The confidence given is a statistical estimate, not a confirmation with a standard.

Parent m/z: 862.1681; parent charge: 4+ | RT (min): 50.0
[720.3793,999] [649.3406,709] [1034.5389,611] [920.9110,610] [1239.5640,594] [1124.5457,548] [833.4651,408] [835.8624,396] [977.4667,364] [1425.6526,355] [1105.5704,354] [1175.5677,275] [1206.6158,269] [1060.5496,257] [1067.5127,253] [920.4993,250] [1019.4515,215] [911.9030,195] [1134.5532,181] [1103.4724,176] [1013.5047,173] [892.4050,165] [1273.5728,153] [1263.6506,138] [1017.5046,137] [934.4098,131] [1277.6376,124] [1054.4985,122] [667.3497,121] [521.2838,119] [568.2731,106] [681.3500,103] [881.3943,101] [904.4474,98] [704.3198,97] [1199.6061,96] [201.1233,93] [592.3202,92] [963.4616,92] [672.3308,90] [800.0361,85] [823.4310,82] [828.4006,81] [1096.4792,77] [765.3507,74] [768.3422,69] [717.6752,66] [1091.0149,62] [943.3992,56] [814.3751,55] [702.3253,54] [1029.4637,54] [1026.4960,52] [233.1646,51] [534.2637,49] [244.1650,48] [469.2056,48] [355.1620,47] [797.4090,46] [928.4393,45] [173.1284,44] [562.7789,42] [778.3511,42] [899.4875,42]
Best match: NTPGAENVIFSTHC(cam)QNDLGLATANSLAGAFAGAR (90%)
Modifications: carbamidomethylation on C14
Elemental formula: C146H229N45O50S
Bond coverage: 11 of 33
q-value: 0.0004
Measured neutral mass: 3444.643 Da
Annotated peaks: 355.1620 = int. PGAE, 469.2056 = int. PGAEN, 521.2838 = y5, 568.2731 = int. PGAENV, 592.3202 = y6, 649.3406 = y7, 720.3793 = y8, 765.3507 = b8-H2O, 833.4651 = y9, 920.4993 = y10, 934.4098 = b17-H2O++, 943.3992 = b17++, 1017.5046 = y11-NH3, 1019.4515 = b19-H2O++, 1026.4960 = b10-NH3, 1034.5389 = y11, 1105.5704 = y12, 1206.6158 = y13, 1277.6376 = y14

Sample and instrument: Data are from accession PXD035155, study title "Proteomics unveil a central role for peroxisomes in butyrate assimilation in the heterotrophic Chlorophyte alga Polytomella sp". Material from Polytomella sp. SAG 198.80 was analysed. Sample conditions: strain: SAG 198.80; material: cells; medium: HAP medium with acetate (1 gC/L); time: exponential growth phase. Peptides were generated by digestion with trypsin. Instrument used: Q Exactive HF.